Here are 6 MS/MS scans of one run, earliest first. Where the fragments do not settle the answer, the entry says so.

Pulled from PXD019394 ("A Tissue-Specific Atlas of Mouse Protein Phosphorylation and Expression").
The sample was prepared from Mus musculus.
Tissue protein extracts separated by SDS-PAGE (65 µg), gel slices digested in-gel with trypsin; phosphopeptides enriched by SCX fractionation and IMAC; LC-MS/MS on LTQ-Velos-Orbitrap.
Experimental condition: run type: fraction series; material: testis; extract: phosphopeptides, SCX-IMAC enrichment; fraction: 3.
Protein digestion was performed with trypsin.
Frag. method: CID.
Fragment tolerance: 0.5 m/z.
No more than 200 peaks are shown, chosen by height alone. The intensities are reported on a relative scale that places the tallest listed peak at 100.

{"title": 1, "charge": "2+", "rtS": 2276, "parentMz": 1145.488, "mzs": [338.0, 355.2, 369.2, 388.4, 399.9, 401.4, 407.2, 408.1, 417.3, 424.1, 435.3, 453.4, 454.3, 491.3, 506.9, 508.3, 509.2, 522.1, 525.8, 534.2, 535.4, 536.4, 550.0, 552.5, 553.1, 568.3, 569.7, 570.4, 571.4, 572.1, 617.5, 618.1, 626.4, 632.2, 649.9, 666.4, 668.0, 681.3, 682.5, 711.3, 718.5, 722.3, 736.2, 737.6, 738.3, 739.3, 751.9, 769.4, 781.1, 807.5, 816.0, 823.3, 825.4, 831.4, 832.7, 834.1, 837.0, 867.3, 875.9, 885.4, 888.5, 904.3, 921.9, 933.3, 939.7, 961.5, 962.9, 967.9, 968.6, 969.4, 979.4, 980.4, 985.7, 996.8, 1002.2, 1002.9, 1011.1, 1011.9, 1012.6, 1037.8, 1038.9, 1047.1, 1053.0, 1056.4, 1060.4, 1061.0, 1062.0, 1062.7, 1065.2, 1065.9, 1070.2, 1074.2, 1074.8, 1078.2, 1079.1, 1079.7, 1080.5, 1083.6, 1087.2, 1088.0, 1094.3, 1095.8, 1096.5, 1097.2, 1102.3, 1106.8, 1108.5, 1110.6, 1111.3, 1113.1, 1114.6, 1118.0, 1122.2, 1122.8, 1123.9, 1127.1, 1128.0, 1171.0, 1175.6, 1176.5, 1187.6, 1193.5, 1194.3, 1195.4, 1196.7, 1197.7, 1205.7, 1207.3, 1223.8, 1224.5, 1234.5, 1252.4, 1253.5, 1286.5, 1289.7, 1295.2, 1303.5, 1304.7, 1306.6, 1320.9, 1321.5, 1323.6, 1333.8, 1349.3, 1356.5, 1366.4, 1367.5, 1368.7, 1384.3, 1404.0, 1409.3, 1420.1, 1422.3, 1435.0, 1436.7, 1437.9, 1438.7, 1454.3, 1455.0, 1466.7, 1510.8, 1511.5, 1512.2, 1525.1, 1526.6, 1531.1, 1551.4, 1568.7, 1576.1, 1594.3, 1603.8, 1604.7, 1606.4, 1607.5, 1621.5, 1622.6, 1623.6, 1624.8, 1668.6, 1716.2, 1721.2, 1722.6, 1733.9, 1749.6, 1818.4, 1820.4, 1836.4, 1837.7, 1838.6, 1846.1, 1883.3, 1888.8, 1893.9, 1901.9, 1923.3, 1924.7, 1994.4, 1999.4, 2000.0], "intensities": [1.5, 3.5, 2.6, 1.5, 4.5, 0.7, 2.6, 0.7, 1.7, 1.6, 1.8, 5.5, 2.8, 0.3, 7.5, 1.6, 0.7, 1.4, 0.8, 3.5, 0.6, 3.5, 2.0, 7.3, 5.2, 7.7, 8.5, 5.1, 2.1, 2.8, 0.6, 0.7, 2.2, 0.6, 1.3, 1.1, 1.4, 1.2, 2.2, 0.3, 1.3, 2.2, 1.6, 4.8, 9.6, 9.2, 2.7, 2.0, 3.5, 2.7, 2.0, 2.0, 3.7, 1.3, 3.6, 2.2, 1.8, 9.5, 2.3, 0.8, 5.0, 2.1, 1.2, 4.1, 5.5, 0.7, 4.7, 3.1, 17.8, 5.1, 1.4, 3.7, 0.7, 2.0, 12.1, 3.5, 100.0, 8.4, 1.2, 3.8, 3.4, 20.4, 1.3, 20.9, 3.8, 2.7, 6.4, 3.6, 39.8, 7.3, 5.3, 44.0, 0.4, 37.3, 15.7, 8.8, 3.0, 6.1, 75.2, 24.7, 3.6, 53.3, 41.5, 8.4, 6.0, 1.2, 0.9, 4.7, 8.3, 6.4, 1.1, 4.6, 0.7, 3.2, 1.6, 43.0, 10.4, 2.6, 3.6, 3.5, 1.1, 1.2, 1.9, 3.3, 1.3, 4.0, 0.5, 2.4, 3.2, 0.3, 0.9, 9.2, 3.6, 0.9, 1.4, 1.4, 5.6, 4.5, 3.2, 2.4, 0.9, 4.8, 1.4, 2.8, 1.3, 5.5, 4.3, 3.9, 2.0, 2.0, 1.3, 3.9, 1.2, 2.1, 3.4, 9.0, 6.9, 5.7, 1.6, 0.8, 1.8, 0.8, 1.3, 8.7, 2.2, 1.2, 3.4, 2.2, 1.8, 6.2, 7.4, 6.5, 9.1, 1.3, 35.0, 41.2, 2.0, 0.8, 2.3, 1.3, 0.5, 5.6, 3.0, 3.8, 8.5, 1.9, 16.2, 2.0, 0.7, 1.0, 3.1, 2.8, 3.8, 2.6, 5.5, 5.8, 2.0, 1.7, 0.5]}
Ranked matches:
  S[+79.9663]TPSSQPSANGVQTEGLDYDR at M+1, probability 85%
  ST[+79.9663]PSSQPSANGVQTEGLDYDR at M+1, probability 10%
The peaks do not settle the modification site.
Calculated mass: 2287.9594 Da | Source protein: Protein enabled homolog (Enah, Q03173)
Explained peaks, taking the likeliest candidate: 355.2 = b4-98 | 568.3 = y4 | 738.3 = y6 | 825.4 = b9-98 | 834.1 = b8-18 | 867.3 = y7 | 968.6 = y8 | 1011.1 = y19(2+) | 1094.3 = b11 | 1095.8 = precursor-98(2+) | 1195.4 = y10 | 1252.4 = y11 | 1253.5 = y11 13C | 1303.5 = b13-18 | 1437.9 = y13 | 1621.5 = y15 | 1622.6 = y15 13C | 1836.4 = b18 or y17 | 1901.9 = b19-98

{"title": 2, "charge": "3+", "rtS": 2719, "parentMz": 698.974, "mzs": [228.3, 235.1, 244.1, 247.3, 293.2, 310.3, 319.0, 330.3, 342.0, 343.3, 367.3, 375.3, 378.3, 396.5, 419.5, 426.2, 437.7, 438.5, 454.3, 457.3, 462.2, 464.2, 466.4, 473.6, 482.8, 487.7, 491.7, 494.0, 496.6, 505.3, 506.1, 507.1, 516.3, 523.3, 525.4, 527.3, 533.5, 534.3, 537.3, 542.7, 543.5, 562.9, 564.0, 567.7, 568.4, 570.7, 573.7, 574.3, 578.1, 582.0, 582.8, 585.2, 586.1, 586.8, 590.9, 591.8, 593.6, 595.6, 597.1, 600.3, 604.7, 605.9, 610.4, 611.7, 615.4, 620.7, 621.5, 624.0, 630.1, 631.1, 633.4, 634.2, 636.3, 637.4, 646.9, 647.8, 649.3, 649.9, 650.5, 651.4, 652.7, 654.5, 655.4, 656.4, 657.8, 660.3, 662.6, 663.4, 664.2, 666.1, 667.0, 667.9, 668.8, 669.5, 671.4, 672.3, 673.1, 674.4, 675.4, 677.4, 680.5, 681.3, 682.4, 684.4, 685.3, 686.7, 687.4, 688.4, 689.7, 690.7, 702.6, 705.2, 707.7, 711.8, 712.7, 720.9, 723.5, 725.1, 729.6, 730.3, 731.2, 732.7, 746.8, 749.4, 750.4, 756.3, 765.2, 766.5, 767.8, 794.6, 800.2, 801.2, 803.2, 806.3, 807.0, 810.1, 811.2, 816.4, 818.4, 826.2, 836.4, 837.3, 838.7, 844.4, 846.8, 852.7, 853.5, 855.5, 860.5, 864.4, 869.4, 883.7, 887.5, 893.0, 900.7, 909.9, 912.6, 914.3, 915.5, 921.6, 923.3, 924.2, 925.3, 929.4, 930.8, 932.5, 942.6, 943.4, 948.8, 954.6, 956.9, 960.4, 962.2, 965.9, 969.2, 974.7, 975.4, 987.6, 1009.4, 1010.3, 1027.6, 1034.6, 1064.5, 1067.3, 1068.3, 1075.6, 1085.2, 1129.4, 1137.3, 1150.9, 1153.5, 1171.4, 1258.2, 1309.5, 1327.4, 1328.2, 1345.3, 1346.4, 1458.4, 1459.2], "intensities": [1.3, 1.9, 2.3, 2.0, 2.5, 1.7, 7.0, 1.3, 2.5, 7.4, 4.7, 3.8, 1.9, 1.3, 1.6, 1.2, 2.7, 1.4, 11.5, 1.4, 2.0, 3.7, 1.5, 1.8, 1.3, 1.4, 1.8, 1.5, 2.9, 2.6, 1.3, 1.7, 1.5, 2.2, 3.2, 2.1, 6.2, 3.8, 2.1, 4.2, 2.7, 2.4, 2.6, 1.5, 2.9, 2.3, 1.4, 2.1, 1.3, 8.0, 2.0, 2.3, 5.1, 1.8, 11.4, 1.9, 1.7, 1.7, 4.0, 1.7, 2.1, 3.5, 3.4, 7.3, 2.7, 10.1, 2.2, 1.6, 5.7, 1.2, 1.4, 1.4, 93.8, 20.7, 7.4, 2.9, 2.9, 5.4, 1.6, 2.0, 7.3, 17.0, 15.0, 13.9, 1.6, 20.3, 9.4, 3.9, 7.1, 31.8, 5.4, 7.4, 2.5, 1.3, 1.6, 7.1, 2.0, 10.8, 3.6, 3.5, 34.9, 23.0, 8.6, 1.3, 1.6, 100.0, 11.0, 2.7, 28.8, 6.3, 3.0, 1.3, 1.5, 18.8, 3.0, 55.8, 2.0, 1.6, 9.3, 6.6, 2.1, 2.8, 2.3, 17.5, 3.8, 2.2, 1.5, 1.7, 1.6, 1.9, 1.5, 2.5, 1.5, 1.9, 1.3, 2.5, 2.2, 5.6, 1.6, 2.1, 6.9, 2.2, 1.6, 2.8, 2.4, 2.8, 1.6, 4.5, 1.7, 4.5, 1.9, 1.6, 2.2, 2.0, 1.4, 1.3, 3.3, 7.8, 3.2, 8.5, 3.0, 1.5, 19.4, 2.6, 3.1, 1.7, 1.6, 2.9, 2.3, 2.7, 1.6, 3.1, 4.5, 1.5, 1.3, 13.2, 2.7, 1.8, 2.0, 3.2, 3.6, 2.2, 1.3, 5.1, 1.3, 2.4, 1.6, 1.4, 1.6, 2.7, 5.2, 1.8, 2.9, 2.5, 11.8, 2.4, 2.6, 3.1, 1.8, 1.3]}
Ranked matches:
  SFDNS[+79.9663]PGELGSSSLPTAGYK at M+1, probability 95%
Calculated mass: 2092.8990 Da | Source protein: Protein AF-10 (Mllt10, O54826)
Explained peaks: 367.3 = y3 | 464.2 = b4 | 582.0 = y12-18(2+) | 590.9 = y12(2+) | 620.7 = b12-18(2+) | 636.3 = y6 | 637.4 = y6 13C | 666.1 = precursor-98(3+) | 680.5 = b14-98(2+) | 687.4 = b7-98 | 688.4 = b7-98 13C | 720.9 = b14-18(2+) | 729.6 = b15-98(2+) or b14(2+) | 749.4 = y7 | 750.4 = y7 13C | 836.4 = y8 | 837.3 = y8 13C | 914.3 = b8 | 921.6 = y18-18(2+) | 925.3 = b19-98(2+) | 929.4 = b9-98 | 974.7 = b19(2+) | 1327.4 = b13-18 | 1328.2 = b13-18 13C

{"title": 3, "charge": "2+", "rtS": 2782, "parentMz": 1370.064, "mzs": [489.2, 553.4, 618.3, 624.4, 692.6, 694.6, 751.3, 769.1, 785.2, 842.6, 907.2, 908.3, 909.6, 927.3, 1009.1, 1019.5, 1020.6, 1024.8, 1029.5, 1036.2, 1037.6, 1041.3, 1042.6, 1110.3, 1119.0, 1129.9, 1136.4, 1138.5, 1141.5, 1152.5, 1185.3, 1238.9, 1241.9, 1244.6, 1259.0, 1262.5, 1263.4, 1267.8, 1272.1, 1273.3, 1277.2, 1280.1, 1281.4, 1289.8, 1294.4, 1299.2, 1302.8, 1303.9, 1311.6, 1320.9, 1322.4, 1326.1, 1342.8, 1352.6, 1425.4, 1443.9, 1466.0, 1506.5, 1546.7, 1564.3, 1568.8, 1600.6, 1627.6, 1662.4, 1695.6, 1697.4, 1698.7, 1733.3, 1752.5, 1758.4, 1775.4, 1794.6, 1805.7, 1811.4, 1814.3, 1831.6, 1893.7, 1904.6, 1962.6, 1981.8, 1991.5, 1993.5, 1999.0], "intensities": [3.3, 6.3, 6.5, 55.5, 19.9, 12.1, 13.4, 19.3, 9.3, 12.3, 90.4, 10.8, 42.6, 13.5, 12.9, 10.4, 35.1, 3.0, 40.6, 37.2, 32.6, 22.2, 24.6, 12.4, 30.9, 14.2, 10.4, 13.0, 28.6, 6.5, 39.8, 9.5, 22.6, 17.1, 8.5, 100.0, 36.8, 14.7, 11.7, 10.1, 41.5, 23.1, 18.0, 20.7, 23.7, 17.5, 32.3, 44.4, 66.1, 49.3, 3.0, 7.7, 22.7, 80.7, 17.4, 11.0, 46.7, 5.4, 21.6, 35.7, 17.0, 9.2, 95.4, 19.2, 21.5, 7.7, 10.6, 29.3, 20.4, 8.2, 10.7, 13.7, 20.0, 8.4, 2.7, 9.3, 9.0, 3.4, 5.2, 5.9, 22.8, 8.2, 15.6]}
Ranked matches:
  LAALALASSENSS[+79.9663]T[+79.9663]PEEC[+57.0215]EEVNEK at M+1, probability 50%
  LAALALASSENS[+79.9663]ST[+79.9663]PEEC[+57.0215]EEVNEK at M+1, probability 45%
The peaks do not settle the modification site.
Source protein: Nucleolar protein 56 (Nop56, Q9D6Z1)
Explained peaks, taking the likeliest candidate: 489.2 = y4 | 553.4 = b6 | 618.3 = y5 | 624.4 = b7 | 907.2 = y7 | 908.3 = y7 13C | 927.3 = b10 | 1009.1 = y17-98(2+) | 1036.2 = y8 | 1041.3 = b11 | 1136.4 = y20-98(2+) | 1185.3 = y20(2+) | 1241.9 = y21(2+) | 1262.5 = y10 | 1263.4 = y10 13C | 1320.9 = precursor-98(2+) | 1425.4 = y11-18 | 1697.4 = y13 | 1811.4 = y14 | 1831.6 = b17 | 1893.7 = b18-98 | 1991.5 = b18

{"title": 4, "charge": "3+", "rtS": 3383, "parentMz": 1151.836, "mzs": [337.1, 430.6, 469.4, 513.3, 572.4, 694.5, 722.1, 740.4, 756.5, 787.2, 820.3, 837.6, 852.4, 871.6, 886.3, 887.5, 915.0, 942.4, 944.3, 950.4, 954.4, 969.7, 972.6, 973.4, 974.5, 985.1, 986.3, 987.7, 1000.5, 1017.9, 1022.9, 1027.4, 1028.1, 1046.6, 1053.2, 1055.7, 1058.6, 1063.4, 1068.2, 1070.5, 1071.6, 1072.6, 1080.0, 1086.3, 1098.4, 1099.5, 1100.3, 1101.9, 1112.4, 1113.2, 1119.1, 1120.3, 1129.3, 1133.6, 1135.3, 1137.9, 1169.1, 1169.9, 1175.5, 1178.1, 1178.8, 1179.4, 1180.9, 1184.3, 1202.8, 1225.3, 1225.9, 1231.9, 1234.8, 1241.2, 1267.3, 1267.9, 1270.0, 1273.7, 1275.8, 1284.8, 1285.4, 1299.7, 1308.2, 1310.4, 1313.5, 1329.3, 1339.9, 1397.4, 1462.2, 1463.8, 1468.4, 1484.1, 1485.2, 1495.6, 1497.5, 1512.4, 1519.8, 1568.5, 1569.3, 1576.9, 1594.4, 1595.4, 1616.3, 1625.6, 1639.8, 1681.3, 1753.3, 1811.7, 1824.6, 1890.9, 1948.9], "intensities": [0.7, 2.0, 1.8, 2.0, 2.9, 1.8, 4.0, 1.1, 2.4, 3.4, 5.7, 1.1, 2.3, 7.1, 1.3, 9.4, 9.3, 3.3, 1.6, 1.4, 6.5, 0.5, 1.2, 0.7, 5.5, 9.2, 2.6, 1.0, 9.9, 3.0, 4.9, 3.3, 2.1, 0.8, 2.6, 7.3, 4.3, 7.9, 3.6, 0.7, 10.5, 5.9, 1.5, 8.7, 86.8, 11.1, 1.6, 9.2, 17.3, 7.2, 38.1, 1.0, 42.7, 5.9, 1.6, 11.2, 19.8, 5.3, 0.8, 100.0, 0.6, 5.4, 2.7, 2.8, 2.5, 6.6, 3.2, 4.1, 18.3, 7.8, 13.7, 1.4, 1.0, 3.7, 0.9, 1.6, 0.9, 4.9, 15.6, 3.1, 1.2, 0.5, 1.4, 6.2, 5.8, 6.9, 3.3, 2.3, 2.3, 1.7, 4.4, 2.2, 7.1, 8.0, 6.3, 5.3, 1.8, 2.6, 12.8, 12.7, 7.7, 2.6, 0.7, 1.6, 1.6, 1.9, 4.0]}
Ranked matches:
  AFS[+79.9663]HDSIFIPDGGAESEQTVQAMS[+79.9663]QDNILGK at M+1, probability 80%
  AFSHDS[+79.9663]IFIPDGGAESEQTVQAMS[+79.9663]QDNILGK at M+1, probability 15%
The peaks do not settle the modification site.
Source protein: Capping protein-inhibiting regulator of actin dynamics (Cracd, Q5PR69)
Explained peaks, taking the likeliest candidate: 740.4 = b7-98 | 820.3 = b7-18 | 871.6 = y15(2+) | 887.5 = b8-98 | 915.0 = y16(2+) | 954.4 = y8 | 985.1 = b18(2+) | 1000.5 = b9-98 | 1022.9 = y20-98(2+) | 1058.6 = y10-98 | 1098.4 = b9 | 1099.5 = b9 13C | 1119.1 = precursor-98(3+) | 1129.3 = y21(2+) or y22-98(2+) | 1169.1 = y22-18(2+) | 1178.1 = y22(2+) | 1234.8 = y23(2+) | 1241.2 = b23-18(2+) | 1308.2 = y24(2+) | 1310.4 = b11 | 1512.4 = b27(2+) | 1519.8 = b28-98(2+) | 1568.5 = b28(2+) | 1616.3 = b29-18(2+) | 1625.6 = b29(2+)

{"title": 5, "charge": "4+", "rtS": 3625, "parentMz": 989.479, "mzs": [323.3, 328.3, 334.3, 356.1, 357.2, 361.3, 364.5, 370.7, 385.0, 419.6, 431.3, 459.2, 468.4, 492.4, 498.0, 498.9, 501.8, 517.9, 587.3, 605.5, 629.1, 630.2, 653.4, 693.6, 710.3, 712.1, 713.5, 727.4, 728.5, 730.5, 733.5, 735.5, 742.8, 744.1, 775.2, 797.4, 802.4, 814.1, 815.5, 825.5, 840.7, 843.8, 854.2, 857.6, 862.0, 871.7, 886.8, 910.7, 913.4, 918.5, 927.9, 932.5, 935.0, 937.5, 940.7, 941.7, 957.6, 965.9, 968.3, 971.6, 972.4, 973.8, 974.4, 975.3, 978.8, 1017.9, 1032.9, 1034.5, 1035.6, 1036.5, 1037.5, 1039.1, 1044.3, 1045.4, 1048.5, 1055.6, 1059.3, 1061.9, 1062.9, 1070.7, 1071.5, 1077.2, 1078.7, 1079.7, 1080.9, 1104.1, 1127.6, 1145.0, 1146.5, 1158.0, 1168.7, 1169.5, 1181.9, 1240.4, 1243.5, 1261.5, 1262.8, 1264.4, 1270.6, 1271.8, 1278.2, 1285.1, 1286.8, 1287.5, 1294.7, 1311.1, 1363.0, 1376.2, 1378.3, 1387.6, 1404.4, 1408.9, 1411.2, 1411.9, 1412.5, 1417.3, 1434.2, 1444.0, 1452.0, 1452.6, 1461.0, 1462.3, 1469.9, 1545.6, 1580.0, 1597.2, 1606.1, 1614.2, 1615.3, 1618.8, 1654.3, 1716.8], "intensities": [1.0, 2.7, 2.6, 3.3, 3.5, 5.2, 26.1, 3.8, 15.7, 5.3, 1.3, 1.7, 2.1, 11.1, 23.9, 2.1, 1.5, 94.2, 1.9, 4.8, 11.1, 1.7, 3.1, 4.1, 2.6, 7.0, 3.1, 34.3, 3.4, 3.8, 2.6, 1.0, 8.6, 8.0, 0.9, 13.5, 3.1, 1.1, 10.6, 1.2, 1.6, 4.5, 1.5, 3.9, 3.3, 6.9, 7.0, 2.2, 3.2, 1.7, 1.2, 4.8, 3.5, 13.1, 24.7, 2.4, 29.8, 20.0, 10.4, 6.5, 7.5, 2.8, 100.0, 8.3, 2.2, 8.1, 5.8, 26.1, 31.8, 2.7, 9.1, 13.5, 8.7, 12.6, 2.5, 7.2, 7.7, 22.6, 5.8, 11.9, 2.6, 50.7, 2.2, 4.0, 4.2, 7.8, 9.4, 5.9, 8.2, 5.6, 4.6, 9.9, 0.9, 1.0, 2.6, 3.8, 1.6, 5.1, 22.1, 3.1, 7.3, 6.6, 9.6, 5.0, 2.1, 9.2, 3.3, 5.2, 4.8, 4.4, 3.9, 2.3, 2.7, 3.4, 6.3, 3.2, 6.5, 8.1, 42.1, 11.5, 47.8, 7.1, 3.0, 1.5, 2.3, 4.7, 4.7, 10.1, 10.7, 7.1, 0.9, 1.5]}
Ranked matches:
  FTSSQTQS[+79.9663]PTPPKPPS[+79.9663]PSFELGLSNFPPLPGAAGNLK at M+1, probability 10%
  FTSSQTQS[+79.9663]PT[+79.9663]PPKPPSPSFELGLSNFPPLPGAAGNLK at M+1, probability 10%
  FTSS[+79.9663]QTQS[+79.9663]PTPPKPPSPSFELGLSNFPPLPGAAGNLK at M+1, probability 5%
  FTS[+79.9663]SQTQS[+79.9663]PTPPKPPSPSFELGLSNFPPLPGAAGNLK at M+1, probability 5%
  anything else, probability 70%
The peaks do not settle the modification site.
Explained peaks, taking the likeliest candidate: 357.2 = y3-17 | 364.5 = y8(2+) | 517.9 = y11(2+) | 727.4 = y8 | 728.5 = y8 13C | 937.5 = y10 | 971.6 = y19(2+) | 1034.5 = y11 | 1044.3 = b9 | 1145.0 = b20(2+) | 1286.8 = b23(2+) | 1411.9 = b26-98(2+) | 1461.0 = b26(2+) | 1614.2 = b29(2+) or b30-98(2+)

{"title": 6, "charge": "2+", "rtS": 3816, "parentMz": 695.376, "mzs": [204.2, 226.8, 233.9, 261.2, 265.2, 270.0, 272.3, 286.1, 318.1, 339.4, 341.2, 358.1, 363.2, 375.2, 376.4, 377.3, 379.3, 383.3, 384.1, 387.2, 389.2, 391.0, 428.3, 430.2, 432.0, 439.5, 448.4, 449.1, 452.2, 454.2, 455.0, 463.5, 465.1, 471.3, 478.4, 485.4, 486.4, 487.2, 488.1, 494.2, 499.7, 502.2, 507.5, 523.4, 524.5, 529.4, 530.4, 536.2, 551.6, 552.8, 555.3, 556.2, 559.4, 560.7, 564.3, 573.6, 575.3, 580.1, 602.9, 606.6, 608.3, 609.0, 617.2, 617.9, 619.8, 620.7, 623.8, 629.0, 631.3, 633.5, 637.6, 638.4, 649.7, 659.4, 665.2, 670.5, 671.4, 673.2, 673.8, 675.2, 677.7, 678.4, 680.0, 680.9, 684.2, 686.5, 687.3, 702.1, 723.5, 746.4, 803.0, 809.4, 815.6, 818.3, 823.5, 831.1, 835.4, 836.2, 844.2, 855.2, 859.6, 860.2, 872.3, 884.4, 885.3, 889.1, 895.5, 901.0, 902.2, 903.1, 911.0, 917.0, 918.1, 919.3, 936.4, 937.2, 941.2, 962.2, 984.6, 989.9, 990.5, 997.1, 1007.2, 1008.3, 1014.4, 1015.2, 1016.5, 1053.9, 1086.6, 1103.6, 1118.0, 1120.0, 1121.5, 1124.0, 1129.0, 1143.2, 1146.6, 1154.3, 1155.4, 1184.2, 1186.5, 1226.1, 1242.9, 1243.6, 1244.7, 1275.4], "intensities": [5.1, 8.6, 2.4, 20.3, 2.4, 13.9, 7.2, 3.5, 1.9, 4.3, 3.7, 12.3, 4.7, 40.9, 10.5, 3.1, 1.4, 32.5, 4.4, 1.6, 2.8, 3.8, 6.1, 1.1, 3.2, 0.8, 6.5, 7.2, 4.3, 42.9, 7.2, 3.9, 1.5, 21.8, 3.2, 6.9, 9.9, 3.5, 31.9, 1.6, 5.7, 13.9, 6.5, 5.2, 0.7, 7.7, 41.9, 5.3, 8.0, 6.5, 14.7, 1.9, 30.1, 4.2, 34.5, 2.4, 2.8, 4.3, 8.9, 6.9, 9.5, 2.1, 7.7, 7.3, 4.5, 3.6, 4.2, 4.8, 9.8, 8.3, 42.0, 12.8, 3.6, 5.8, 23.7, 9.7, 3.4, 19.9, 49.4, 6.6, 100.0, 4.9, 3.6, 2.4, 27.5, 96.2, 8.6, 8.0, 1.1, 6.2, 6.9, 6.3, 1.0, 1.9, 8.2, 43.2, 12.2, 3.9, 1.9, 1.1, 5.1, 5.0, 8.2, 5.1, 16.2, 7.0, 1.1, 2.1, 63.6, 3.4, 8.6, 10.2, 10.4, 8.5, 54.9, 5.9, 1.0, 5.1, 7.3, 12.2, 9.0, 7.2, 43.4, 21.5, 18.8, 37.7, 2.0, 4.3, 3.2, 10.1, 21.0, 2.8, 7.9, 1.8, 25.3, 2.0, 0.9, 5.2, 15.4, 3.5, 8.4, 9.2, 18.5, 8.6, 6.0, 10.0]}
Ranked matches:
  [+43.0058]-LLLATM[+15.9949]EALNGGK, probability 90%
Calculated mass: 1388.7334 Da | Source protein: Aldehyde dehydrogenase 1A1 (Aldh1a1, P24549)
Explained peaks: 204.2 = y2 | 261.2 = y3 | 270.0 = b2 | 375.2 = y4 | 383.3 = b3 | 454.2 = b4 | 455.0 = b4 13C | 488.1 = y5 | 555.3 = b5 | 556.2 = b5 13C | 559.4 = y6 | 684.2 = b6-18 | 686.5 = precursor-18(2+) | 702.1 = b6 | 831.1 = b7 | 835.4 = y8 | 836.2 = y8 13C | 884.4 = b8-18 | 902.2 = b8 | 903.1 = b8 13C | 936.4 = y9 | 937.2 = y9 13C | 1007.2 = y10 | 1008.3 = y10 13C | 1015.2 = b9 | 1186.5 = b11 | 1243.6 = b12 | 1244.7 = b12 13C